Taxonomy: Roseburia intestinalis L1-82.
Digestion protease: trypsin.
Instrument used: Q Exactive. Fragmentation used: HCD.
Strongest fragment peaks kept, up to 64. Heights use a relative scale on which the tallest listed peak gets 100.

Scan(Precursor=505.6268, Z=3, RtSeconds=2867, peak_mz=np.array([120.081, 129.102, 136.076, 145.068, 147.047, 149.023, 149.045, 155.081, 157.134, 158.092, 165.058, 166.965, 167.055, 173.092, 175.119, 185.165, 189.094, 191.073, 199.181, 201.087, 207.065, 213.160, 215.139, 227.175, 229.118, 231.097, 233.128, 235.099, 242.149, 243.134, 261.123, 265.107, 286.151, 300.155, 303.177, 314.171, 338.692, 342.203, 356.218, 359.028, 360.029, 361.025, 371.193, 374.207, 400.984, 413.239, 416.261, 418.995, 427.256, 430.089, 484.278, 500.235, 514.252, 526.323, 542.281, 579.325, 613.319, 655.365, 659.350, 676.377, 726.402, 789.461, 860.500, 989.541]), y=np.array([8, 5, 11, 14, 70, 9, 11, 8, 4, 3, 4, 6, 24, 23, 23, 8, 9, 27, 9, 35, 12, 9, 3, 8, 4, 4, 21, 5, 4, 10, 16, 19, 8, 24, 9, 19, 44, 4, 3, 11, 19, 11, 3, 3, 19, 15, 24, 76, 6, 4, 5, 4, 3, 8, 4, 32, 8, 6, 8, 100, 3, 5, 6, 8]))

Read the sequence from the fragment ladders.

Precursor m/z 505.6268, charge 3+, neutral mass 1513.859 Da.

Beginning at water plus a proton (19.018), read the y ions from the C-terminus:
y1 175.119: +156.101 = R
y2 303.177: +128.058 = Q
y3 416.261: +113.084 = L/I
y4 579.325: +163.064 = Y
y5 676.377: +97.052 = P
y6 789.461: +113.084 = L/I
y7 860.500: +71.039 = A
y8 989.541: +129.041 = E
Subtract the last y ion from the whole peptide (MH+): 525.32 = an unread stretch

b ions in order from the N-terminus, measured from a proton (1.007):
b2 201.087: +200.080 = a gap that fits A + E (order open)
b3 300.155: +99.068 = V
b4 413.239: +113.084 = L/I
b5 526.323: +113.084 = L/I
b6 655.365: +129.042 = E
b7 726.402: +71.037 = A

Sequence with mass gaps: <200.080>VLLEALPYLQR. Leu and Ile weigh the same, so both are written L.

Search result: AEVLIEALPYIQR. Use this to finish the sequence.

- AE: calculated 200.080, observed 200.080
Calculated mass 1513.850 Da; observed 1513.859 Da.

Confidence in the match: almost certain
Peak annotations:
175.119 → y_1+
303.177 → y_2+
416.261 → y_3+
579.325 → y_4+
676.377 → y_5+
338.692 → y_5++
789.461 → y_6+
860.500 → y_7+
989.541 → y_8+
201.087 → b_2+
300.155 → b_3+
413.239 → b_4+
526.323 → b_5+
655.365 → b_6+
726.402 → b_7+
158.092 → y_1-NH3+
286.151 → y_2-NH3+
659.350 → y_5-NH3+
173.092 → a_2+
185.165 → internal-VL-CO
199.181 → internal-LI-CO
213.160 → internal-VL
215.139 → internal-IE-CO
227.175 → internal-LI
229.118 → internal-EV
233.128 → internal-PY-CO
242.149 → internal-IQ
243.134 → internal-IE
261.123 → internal-PY
314.171 → internal-IEA
342.203 → internal-EVL
356.218 → internal-LIE
374.207 → internal-LPY
427.256 → internal-LIEA
136.076 → imm. Y